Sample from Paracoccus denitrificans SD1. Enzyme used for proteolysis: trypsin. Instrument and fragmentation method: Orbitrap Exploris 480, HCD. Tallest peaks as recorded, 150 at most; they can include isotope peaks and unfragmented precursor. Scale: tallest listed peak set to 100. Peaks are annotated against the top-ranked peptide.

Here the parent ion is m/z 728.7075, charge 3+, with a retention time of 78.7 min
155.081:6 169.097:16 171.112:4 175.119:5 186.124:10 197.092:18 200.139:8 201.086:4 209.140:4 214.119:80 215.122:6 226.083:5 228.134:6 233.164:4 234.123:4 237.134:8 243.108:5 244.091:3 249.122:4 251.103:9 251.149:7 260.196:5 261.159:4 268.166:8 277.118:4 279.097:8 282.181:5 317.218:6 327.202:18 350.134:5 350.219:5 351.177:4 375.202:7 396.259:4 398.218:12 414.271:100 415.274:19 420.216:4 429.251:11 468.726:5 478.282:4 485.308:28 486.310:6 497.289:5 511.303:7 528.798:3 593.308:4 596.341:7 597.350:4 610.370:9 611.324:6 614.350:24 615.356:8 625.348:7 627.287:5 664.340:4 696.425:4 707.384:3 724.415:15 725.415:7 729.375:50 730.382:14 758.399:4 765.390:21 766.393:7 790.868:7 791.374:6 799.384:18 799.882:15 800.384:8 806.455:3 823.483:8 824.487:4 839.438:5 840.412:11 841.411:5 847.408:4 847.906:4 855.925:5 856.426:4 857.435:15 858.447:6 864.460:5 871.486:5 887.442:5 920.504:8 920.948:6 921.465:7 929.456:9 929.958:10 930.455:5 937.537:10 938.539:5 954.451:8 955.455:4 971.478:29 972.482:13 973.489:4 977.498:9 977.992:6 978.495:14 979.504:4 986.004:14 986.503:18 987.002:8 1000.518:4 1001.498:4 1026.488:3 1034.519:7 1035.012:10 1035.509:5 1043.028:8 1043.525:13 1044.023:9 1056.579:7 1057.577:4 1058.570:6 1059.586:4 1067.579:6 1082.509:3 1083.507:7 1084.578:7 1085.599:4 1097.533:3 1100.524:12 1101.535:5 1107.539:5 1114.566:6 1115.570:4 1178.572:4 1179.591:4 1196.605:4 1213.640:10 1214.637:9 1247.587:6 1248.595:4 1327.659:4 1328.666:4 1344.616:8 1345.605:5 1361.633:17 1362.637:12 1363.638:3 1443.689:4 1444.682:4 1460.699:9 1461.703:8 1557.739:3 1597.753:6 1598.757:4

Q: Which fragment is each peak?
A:
260.196 y2
317.218 y3
414.271 y4
485.308 y5
614.350 y6
857.435 y8
971.478 y9
1100.524 y10
1247.587 y11
1361.633 y12
1460.699 y13
1597.753 y14
799.384 y14^2+
855.925 y15^2+
929.456 y16^2+
986.004 y17^2+
1043.028 y18^2+
214.119 b2
327.202 b3
724.415 b6
823.483 b7
1213.640 b10
664.340 b11^2+
396.259 y4-18
596.341 y6-18
840.412 y8-17
420.216 y8-18^2+
954.451 y9-17
1082.509 y10-18
1344.616 y12-17
790.868 y14-17^2+
847.408 y15-17^2+
920.948 y16-17^2+
1034.519 y18-17^2+
197.092 b2-17
707.384 b6-17
806.455 b7-17
920.504 b8-17
1196.605 b10-17
186.124 a2
155.081 PG internal
169.097 AP internal
171.112 GL internal
200.139 NL-28 internal
201.086 EA internal
209.140 HV-28 internal
226.083 EN-18 internal
228.134 NL internal
233.164 LF-28 internal
237.134 HV internal
243.108 NQ internal
244.091 EN internal
249.122 FE-28 internal
251.149 IH internal
261.159 LF internal
268.166 PGL internal
277.118 FE internal
350.219 IHV internal
351.177 HVN internal
375.202 NLF internal
398.218 FIH internal
497.289 FIHV internal
511.303 LFIH internal
215.122 b2 M+1
415.274 y4 M+1
486.310 y5 M+1
615.356 y6 M+1
725.415 b6 M+1
791.374 y14-17^2+ M+1
799.882 y14^2+ M+1
800.384 y14^2+ M+2
824.487 b7 M+1
841.411 y8-17 M+1
847.906 y15-17^2+ M+1
856.426 y15^2+ M+1
929.958 y16^2+ M+1
930.455 y16^2+ M+2
955.455 y9-17 M+1
972.482 y9 M+1
973.489 y9 M+2
986.503 y17^2+ M+1
987.002 y17^2+ M+2
1035.012 y18-17^2+ M+1
1035.509 y18-17^2+ M+2
1043.525 y18^2+ M+1
1044.023 y18^2+ M+2
1101.535 y10 M+1
1214.637 b10 M+1
1248.595 y11 M+1
1362.637 y12 M+1
1363.638 y12 M+2
1461.703 y13 M+1
1598.757 y14 M+1

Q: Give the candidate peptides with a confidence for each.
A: VNLFIHVNFENQDEAPGLK
How sure: 0.99

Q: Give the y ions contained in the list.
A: y2, y3, y4, y5, y6, y8, y9, y10, y11, y12, y13, y14, y15, y16, y17 and y18.